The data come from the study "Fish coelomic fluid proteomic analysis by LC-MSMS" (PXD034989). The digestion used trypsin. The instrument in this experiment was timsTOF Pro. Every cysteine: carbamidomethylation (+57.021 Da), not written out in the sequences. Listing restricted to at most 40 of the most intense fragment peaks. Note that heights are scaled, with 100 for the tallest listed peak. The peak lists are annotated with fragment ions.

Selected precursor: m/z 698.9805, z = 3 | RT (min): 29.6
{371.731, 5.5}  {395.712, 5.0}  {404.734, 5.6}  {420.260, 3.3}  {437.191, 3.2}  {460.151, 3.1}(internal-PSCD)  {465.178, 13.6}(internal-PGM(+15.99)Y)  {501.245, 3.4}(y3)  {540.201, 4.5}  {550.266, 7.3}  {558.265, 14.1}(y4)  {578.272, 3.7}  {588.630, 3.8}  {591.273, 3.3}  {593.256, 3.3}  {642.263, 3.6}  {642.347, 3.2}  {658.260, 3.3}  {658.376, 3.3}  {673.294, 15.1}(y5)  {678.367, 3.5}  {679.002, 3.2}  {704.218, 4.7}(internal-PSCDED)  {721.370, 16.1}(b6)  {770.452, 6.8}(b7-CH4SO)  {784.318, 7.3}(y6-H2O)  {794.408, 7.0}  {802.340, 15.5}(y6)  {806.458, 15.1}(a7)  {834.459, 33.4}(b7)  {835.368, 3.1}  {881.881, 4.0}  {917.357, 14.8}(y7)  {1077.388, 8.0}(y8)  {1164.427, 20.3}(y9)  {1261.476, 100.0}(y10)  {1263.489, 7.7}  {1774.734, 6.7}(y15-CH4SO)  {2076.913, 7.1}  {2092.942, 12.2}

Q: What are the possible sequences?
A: KKPGM(+15.99)YIPSCDEDGYYR - 98%

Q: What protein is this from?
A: Testican-2 (A0A8C7WJR1, Oncorhynchus mykiss), residues 322 to 338 (not unique: other genes encoding it, 4).